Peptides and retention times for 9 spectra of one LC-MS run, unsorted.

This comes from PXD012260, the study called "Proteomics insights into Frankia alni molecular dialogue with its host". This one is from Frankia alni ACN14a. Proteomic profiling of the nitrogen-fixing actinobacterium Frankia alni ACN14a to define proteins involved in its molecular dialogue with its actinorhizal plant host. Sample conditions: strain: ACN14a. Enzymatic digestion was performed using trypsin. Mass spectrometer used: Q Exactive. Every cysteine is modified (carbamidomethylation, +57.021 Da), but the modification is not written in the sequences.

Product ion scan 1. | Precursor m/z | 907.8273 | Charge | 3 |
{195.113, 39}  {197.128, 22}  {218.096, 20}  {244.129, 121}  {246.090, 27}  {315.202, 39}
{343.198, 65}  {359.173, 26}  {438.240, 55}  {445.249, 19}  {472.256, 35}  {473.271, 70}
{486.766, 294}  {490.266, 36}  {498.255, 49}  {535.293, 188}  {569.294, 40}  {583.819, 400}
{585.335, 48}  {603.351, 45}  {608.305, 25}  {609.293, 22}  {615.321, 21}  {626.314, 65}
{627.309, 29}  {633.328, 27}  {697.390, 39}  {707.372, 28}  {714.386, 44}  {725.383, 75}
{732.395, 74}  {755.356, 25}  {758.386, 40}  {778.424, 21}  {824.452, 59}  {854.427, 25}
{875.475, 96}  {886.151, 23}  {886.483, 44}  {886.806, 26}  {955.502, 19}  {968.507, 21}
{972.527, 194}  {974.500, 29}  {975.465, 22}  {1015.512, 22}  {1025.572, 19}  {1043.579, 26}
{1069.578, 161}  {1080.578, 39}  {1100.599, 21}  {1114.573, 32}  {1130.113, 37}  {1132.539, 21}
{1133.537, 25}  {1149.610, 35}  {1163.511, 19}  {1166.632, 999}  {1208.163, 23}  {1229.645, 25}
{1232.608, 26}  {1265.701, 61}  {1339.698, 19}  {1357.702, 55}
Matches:
1) TAAVFLEPTLGEAGVVPPPPGYLAQAR, 0.99
Peaks accounted for: y11 = 1166.632, y11++ = 583.819, y9++ = 486.766, y9 = 972.527, y10++ = 535.293, y10 = 1069.578, b3 = 244.129, y8 = 875.475, b7 = 732.395, b4 = 343.198, y12 = 1265.701, b14 = 1357.702, y8++ = 438.240, PTLGE internal = 498.255, b6-H2O = 585.335, b6 = 603.351, b7-H2O = 714.386, PTLGEA internal = 569.294, PP internal = 195.113, a4 = 315.202, b5 = 490.266, b5-H2O = 472.256, y11-NH3 = 1149.610, b10 = 1043.579, b12 = 1229.645, VP internal = 197.128, b11 = 1100.599, y7 = 778.424, b14-H2O = 1339.698, b10-H2O = 1025.572, y9-NH3 = 955.502, y4 = 445.249
RT: 57.5 min

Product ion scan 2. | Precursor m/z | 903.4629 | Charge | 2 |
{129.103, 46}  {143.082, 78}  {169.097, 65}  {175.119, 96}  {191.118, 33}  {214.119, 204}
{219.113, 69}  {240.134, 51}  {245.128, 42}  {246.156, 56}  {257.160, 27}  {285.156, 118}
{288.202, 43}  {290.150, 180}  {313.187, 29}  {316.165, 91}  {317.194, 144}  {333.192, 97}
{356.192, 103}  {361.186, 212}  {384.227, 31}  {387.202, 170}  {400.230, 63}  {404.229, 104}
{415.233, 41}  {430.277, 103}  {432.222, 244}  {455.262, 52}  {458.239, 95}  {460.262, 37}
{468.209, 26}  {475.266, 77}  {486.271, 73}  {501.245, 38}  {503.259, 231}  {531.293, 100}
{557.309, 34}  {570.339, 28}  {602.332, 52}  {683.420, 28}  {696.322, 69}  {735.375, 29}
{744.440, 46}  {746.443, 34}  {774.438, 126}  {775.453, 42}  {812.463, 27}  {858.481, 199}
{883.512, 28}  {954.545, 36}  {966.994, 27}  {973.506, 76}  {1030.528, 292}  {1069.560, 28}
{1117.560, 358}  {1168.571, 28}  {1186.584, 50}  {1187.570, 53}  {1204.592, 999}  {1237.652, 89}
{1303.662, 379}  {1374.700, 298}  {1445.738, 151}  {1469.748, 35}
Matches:
1) AAAFAAVSSGDNSNIIAAR, 0.99
Peaks accounted for: y12 = 1204.592, y13 = 1303.662, y11 = 1117.560, y14 = 1374.700, y10 = 1030.528, b5 = 432.222, b6 = 503.259, b4 = 361.186, b3 = 214.119, y8 = 858.481, AAF internal = 290.150, y15 = 1445.738, y3 = 317.194, a5 = 404.229, y4 = 430.277, a4 = 333.192, y1 = 175.119, b2 = 143.082, a6 = 475.266, y9 = 973.506, AF internal = 219.113, y2 = 246.156, y12-NH3 = 1187.570, b7 = 602.332, y12-H2O = 1186.584, y7 = 744.440, AF-CO internal = 191.118
RT: 43.5 min

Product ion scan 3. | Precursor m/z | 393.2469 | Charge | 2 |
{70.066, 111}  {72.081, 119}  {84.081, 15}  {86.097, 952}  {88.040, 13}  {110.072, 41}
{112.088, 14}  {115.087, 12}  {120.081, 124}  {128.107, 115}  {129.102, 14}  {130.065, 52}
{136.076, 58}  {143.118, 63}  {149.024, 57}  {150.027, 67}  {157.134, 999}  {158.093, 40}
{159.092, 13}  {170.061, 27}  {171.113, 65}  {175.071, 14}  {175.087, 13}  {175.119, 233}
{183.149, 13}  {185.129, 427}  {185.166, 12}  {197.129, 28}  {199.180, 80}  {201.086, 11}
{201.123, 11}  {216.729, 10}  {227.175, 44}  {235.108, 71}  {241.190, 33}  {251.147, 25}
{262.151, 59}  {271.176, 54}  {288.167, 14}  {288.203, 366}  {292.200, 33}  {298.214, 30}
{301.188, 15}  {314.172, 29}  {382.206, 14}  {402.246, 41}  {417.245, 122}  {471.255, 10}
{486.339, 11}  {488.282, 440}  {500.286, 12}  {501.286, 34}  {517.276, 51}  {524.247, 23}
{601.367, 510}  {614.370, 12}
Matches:
1) ALLAELR, 0.99
Peaks accounted for: a2 = 157.134, immonium L/I = 86.097, y5 = 601.367, y4 = 488.282, b2 = 185.129, y2 = 288.203, y1 = 175.119, y3 = 417.245, LL-CO internal = 199.180, y2-NH3 = 271.176, LL internal = 227.175, y1-NH3 = 158.093, b3 = 298.214, LAE internal = 314.172, y5++ = 301.188, immonium R-NH3 = 112.088, AE internal = 201.086, y4-NH3 = 471.255
RT: 40.2 min

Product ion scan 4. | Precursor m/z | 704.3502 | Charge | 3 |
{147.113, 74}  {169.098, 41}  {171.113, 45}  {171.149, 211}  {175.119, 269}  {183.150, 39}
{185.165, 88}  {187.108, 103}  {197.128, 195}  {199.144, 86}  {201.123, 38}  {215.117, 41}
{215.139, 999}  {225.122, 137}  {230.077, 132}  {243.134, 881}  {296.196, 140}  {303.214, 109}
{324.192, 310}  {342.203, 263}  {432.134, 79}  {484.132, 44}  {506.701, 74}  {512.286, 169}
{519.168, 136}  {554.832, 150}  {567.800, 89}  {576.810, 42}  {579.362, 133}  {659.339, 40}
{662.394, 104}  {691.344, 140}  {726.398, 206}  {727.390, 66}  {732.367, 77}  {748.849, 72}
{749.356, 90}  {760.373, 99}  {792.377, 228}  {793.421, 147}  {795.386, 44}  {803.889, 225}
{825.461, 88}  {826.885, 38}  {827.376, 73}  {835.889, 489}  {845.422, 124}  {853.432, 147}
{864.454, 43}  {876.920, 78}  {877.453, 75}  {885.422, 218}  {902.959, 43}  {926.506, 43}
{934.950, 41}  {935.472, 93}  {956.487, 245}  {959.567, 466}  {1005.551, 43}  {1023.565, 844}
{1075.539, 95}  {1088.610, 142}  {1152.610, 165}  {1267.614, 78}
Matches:
1) ELVVSSDNDEPTVM[Oxidation]YLRK, 0.99
Peaks accounted for: a2 = 215.139, b2 = 243.134, y8 = 1023.565, y14++ = 835.889, y8-CH4SO = 959.567, b3-H2O = 324.192, b3 = 342.203, y13++ = 792.377, y14-CH4SO++ = 803.889, y15++ = 885.422, VV-CO internal = 171.149, y5 = 726.398, y8++ = 512.286, y9 = 1152.610, y9-CH4SO = 1088.610, y11++ = 691.344, b2-H2O = 225.122, y4 = 579.362, DN internal = 230.077, y2 = 303.214, y5-CH4SO = 662.394, VS internal = 187.108, y13-CH4SO++ = 760.373, y12++ 13C = 749.356, y9-H2O++ = 567.800, y6 = 825.461, VV internal = 199.144, SDND internal = 432.134, y15-NH3++ = 876.920, y1 = 147.113, b8-NH3 = 827.376, y12++ = 748.849, y7 = 926.506, y16-CH4SO++ = 902.959, y8-H2O = 1005.551, y9++ = 576.810, y16++ = 934.950, VS-H2O internal = 169.098, y11-CH4SO++ = 659.339, TV internal = 201.123, y14-H2O++ = 826.885
RT: 39.7 min

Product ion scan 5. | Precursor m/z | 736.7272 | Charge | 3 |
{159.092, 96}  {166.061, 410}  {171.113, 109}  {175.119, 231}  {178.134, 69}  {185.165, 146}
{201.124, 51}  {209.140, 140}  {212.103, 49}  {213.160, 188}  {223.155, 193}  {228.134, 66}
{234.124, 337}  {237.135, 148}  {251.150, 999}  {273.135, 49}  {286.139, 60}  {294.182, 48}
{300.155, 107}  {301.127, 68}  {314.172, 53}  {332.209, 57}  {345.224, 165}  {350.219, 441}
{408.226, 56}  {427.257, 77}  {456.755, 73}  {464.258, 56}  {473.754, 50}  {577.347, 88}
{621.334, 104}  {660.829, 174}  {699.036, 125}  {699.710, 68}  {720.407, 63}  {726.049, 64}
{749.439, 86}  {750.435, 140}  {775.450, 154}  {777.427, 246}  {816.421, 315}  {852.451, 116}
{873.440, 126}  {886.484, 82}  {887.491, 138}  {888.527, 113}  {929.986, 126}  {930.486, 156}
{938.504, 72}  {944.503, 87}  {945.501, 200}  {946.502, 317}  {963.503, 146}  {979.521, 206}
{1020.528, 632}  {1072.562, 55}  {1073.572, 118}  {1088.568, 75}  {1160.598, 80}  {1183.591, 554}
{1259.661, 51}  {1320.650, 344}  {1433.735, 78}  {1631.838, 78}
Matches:
1) IHVLNPTLHYGWGVFEGIR, 0.99
Peaks accounted for: b2 = 251.150, y9 = 1020.528, y10 = 1183.591, b3 = 350.219, y11 = 1320.650, y14++ = 816.421, y7 = 777.427, y1 = 175.119, y17++ = 979.521, y8-H2O = 945.501, a2 = 223.155, VL internal = 213.160, y11++ = 660.829, y3 = 345.224, y16++ 13C = 930.486, b7 = 775.450, HV internal = 237.135, y8 = 963.503, VL-CO internal = 185.165, HV-CO internal = 209.140, y15++ = 873.440, y16++ = 929.986, y18+++ = 699.036, b8 = 888.527, GI internal = 171.113, EGI internal = 300.155, y5 = 621.334, immonium W = 159.092, b5 = 577.347, y12 = 1433.735, y14 = 1631.838, LN internal = 228.134, y6 = 720.407, b3-H2O = 332.209, NP internal = 212.103
RT: 53.1 min

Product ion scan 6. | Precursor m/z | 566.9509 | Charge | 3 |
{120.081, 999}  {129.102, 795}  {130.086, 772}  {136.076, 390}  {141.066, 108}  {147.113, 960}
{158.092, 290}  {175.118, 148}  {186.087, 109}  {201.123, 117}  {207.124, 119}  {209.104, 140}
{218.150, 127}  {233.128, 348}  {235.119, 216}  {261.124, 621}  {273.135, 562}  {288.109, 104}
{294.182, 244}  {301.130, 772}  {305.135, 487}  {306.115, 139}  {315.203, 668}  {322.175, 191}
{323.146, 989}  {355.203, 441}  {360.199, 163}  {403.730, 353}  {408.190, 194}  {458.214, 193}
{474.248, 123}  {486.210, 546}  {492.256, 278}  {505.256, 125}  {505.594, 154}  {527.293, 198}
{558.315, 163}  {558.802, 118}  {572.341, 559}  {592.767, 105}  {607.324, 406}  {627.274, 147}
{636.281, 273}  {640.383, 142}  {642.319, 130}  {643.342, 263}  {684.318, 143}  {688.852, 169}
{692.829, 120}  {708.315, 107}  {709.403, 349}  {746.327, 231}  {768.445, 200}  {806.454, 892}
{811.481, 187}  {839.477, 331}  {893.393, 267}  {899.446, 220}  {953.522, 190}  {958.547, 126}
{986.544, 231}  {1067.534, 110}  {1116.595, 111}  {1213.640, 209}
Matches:
1) NAHYPYFPHGSLPAK, 0.99
Peaks accounted for: immonium F = 120.081, b3 = 323.146, y1 = 147.113, y8 = 806.454, y1-H2O = 129.102, y1-NH3 = 130.086, HY internal = 301.130, y3 = 315.203, YP internal = 261.124, HY-CO internal = 273.135, y6 = 572.341, b4 = 486.210, b3-H2O = 305.135, y7++ = 355.203, y11++ = 607.324, immonium Y = 136.076, y8++ = 403.730, y7 = 709.403, YP-CO internal = 233.128, a2 = 158.092, PHGSL internal = 492.256, b11++ = 636.281, b7 = 893.393, b6 = 746.327, PH internal = 235.119, y11 = 1213.640, PYF internal = 408.190, a4 = 458.214, y9 = 953.522, y12++ = 688.852, y13+++ 13C = 505.594, b11-H2O++ = 627.274, b12-NH3++ = 684.318, AH internal = 209.104, y2 = 218.150, y13+++ = 505.256, b12++ = 692.829, PH-CO internal = 207.124, y10++ = 558.802, y2-NH3 = 201.123, y10 = 1116.595, b2 = 186.087, b10++ = 592.767
RT: 30.9 min

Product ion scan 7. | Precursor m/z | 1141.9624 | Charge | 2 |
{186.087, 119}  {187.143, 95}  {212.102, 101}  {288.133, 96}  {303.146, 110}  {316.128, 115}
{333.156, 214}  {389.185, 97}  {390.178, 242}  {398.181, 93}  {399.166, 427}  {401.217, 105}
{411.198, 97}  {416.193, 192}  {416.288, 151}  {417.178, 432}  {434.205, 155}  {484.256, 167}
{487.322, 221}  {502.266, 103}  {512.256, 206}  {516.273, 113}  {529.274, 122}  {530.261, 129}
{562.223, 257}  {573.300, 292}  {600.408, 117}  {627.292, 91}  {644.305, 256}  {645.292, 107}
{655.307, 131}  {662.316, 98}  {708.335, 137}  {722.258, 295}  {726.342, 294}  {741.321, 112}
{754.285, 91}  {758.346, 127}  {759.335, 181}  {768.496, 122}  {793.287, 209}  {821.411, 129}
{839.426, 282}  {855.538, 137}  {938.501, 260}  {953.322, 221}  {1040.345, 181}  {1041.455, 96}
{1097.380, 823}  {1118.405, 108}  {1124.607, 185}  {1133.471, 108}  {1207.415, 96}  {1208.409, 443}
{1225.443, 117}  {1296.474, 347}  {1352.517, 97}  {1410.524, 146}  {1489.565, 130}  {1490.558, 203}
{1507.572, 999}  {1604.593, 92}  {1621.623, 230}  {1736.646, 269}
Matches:
1) QGFTIDNPNAQGSCACGDSFH, 0.99
Peaks accounted for: y14 = 1507.572, y10 = 1097.380, y11-NH3 = 1208.409, b4-NH3 = 417.178, y12 = 1296.474, y6 = 722.258, y16 = 1736.646, y5 = 562.223, b6-H2O = 644.305, y3 = 390.178, y15 = 1621.623, y8 = 953.322, b3 = 333.156, y7 = 793.287, y14-NH3 = 1490.558, b4-H2O = 416.193, b7-NH3 = 759.335, y9 = 1040.345, b4 = 434.205, y13 = 1410.524, y14-H2O = 1489.565, b5-NH3 = 530.261, b7-H2O = 758.346, b5-H2O = 529.274, b2 = 186.087, y11 = 1225.443, b3-NH3 = 316.128, y2 = 303.146, b6-NH3 = 645.292, NP internal = 212.102, b6 = 662.316, PNAQ internal = 411.198, b10-NH3 = 1041.455, y11-H2O = 1207.415, y15-NH3 = 1604.593, y14++ = 754.285
RT: 42.0 min

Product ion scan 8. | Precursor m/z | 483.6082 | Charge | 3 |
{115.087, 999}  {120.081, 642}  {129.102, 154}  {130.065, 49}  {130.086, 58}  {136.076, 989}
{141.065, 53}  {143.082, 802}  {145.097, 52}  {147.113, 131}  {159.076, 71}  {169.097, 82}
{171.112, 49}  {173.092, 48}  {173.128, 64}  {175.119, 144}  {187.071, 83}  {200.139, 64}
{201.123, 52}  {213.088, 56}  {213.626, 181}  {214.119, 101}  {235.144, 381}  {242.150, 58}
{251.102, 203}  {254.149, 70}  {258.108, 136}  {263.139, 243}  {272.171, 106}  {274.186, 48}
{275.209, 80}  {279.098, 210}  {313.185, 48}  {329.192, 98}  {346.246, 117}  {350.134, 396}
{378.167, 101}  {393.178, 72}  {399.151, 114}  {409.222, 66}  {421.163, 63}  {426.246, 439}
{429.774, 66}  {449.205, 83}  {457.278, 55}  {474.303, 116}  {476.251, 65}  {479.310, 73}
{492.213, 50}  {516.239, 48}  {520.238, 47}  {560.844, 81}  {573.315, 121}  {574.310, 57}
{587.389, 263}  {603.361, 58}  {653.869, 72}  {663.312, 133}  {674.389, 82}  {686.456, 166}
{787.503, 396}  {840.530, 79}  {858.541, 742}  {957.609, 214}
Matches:
1) AAADYVATVLQAKK, 0.99
Peaks accounted for: a2 = 115.087, immonium Y = 136.076, b2 = 143.082, y8 = 858.541, ADY internal = 350.134, y7 = 787.503, y5 = 587.389, y9 = 957.609, DY internal = 279.098, DY-CO internal = 251.102, y6 = 686.456, y1-H2O = 129.102, AAD internal = 258.108, y1 = 147.113, y3 = 346.246, y4 = 474.303, DYV internal = 378.167, b3 = 214.119, AD internal = 187.071, ADYV internal = 449.205, y10++ = 560.844, y2 = 275.209, y8-H2O = 840.530, y9++ = 479.310, y12++ = 653.869, AD-CO internal = 159.076, y8++ = 429.774, TV-CO internal = 173.128, AK internal = 200.139, y1-NH3 = 130.086, LQ internal = 242.150, y4-NH3 = 457.278, TV internal = 201.123, AT-CO internal = 145.097, b5 = 492.213, VA internal = 171.112, AT internal = 173.092, LQA internal = 313.185
Looks chimeric with: VYVNPDADFPGPR [z=3] - y1 = 175.119, b2 = 263.139, y2 = 272.171, y3 = 329.192, y4 = 426.246, b4 = 476.251, y5 = 573.315
RT: 42.0 min

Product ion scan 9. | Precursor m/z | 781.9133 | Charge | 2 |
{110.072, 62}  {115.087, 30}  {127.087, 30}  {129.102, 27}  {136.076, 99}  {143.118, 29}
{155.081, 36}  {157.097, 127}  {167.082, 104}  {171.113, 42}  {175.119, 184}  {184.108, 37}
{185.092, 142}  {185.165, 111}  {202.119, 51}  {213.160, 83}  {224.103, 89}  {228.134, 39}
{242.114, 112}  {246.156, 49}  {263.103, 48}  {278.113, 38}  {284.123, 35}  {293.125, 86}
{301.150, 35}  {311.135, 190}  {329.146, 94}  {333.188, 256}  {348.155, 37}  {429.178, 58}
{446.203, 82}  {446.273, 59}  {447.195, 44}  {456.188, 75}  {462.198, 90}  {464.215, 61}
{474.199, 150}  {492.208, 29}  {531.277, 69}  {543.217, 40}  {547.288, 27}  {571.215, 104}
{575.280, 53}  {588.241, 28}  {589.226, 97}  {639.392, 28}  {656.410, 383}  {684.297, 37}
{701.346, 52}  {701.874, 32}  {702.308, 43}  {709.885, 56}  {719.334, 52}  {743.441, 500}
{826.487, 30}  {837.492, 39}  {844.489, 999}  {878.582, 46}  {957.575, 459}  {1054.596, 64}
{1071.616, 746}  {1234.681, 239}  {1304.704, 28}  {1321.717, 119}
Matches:
1) SGPSYNLTSPLISAR, 0.99
Peaks accounted for: y8 = 844.489, y10 = 1071.616, y7 = 743.441, y9 = 957.575, y6 = 656.410, y3 = 333.188, y11 = 1234.681, b4-H2O = 311.135, y1 = 175.119, b5-H2O = 474.199, PS internal = 185.092, PS-CO internal = 157.097, y12 = 1321.717, b3 = 242.114, PS-H2O internal = 167.082, immonium Y = 136.076, b6-NH3 = 589.226, b4 = 329.146, PSYN internal = 462.198, b3-H2O = 224.103, y10-NH3 = 1054.596, a5 = 464.215, y4 = 446.273, y13++ = 709.885, PSYNL internal = 575.280, b7 = 719.334, y2 = 246.156, b7-NH3 = 702.308, NL internal = 228.134, YN internal = 278.113, PSY internal = 348.155, GP internal = 155.081, a4 = 301.150, y8-H2O = 826.487, GP-CO internal = 127.087, b5 = 492.208, b6-H2O = 588.241
RT: 48.8 min